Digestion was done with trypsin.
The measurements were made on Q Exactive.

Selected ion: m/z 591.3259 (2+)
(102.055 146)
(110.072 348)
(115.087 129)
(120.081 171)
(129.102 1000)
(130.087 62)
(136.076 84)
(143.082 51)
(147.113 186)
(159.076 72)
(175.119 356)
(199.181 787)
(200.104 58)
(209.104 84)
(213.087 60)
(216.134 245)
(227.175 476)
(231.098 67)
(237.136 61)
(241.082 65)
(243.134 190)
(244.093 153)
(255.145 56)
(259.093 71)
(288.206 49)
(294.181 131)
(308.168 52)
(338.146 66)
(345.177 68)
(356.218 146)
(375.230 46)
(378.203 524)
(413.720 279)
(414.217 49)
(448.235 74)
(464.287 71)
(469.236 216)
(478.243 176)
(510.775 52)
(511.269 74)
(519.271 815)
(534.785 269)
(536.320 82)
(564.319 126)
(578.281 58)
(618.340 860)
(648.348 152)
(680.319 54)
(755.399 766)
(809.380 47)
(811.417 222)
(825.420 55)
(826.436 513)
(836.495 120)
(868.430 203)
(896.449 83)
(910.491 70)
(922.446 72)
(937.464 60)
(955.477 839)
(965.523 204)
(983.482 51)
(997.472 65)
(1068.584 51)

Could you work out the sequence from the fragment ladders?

A neutral mass of 1180.637 Da follows from the precursor at m/z 591.3259 with charge 2+.

y ions in order from the C-terminus, measured from water plus a proton (19.018):
y1 175.119: +156.101 = R
y2 288.206: +113.087 = L/I
y3 448.235: +160.029 = C(+57.02)
y4 519.271: +71.036 = A
y5 618.340: +99.069 = V
y6 755.399: +137.059 = H
y7 826.436: +71.037 = A
y8 955.477: +129.041 = E
Mass difference, last y ion to MH+: 226.17 = a gap consistent with L/I + L/I

Beginning at a proton (1.007), read the b ions from the N-terminus:
b2 227.175: +226.168 = a gap consistent with L/I + L/I
b3 356.218: +129.043 = E
b5 564.319: +208.101 = a gap (could be A + H, in either order)

So far the sequence reads <gap 226.168>EAHVAC(cam)LR, with masses in place of the unread parts. L is written for L/I.

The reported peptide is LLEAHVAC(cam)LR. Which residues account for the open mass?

LL accounts for the 226.168 gap (calc. 226.168).
The peptide's calculated mass is 1180.639 Da.

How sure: confident
Fragment annotation:
102.055,Imm-E
110.072,Imm-H
175.119,y1+
199.181,a2+
209.104,internal AH
227.175,b2+
237.136,internal HV
243.134,internal LE
288.206,y2+
338.146,internal EAH
356.218,b3+
378.203,y6++
413.720,y7++
448.235,y3+
469.236,y8-H2O++
478.243,y8++
519.271,y4+
534.785,y9++
536.320,a5+
564.319,b5+
618.340,y5+
755.399,y6+
826.436,y7+
937.464,y8-H2O+
955.477,y8+
Looks chimeric with: ADEGYC(cam)LTVR, 2+, precursor 592.27. Ions: y5+ 648.348, y6+ 811.417, y7+ 868.430, y8+ 997.472